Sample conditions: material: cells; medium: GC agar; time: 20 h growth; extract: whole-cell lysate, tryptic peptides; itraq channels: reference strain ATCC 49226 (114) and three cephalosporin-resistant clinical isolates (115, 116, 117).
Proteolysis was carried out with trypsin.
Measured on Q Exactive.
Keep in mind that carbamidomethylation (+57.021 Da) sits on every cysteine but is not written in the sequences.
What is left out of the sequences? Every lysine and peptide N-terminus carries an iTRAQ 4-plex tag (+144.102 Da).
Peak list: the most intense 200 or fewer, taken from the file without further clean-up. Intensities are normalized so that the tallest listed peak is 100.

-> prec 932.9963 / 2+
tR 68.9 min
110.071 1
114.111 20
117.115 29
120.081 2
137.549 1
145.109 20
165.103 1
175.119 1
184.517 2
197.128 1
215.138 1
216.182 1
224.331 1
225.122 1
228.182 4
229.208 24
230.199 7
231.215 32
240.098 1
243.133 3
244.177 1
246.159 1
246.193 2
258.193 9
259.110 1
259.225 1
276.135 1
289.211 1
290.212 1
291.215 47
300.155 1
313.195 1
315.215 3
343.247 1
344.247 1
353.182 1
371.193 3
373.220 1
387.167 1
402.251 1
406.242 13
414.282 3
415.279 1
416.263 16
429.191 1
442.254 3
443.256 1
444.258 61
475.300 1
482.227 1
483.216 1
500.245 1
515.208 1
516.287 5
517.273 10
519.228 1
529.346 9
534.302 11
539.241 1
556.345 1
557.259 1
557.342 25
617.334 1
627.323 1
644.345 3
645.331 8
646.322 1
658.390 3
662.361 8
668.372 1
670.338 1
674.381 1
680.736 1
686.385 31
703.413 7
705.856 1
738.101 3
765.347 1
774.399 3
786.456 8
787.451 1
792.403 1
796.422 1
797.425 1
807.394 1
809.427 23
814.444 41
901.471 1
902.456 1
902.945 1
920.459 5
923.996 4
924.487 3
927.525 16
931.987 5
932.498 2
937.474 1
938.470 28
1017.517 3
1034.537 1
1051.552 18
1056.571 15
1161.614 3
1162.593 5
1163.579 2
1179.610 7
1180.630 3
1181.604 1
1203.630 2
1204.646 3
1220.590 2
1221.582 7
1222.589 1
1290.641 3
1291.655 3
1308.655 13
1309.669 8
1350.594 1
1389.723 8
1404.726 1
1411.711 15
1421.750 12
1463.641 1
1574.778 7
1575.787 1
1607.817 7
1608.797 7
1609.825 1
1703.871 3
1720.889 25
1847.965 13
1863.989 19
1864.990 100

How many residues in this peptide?
It contains 13 residues.

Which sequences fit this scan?
LGEIEQIEFQQDK, 99%

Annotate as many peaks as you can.
ion	m/z
y1	291.22
y2	406.24
y3	534.30
y4	662.36
y5	809.43
y6	938.47
y7	1051.55
y8	1179.61
y9	1308.66
y10	1421.75
y12	1607.82
b1	258.19
b2	315.22
b3	444.26
b4	557.34
b5	686.39
b6	814.44
b7	927.53
b8	1056.57
b9	1203.63
b12	1574.78
y3-H2O	516.29
y3-NH3	517.27
y4-H2O	644.35
y4-NH3	645.33
y5-NH3	792.40
y6-H2O	920.46
y7-NH3	1034.54
y8-NH3	1162.59
y9-H2O	1290.64
y9-NH3²⁺	646.32
b5-H2O	668.37
a1	230.20
a3	416.26
a4	529.35
a5	658.39
precursor-H2O²⁺	924.00
precursor-NH3²⁺	924.49
precursor	1864.99
internal-EI-CO	215.14
internal-EI-H2O	225.12
internal-EI	243.13
internal-FQ	276.14
internal-GEI	300.16
internal-IEQ-H2O	353.18
internal-IEQ	371.19
immonium F	120.08
tag ion	145.11
tag reporter	114.11
tag reporter	117.12
y9-H2O isotope	1291.66
y9 isotope	1309.67
b12 isotope	1575.79

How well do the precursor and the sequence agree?
The computed m/z is 932.9984; the error is therefore -2.2 ppm.

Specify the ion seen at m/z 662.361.
m/z 662.361 represents y4, namely the last 4 residues (QQDK), charge 1+.

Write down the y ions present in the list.
y1, y2, y3, y4, y5, y6, y7, y8, y9, y10 and y12.

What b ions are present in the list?
b1, b2, b3, b4, b5, b6, b7, b8, b9 and b12.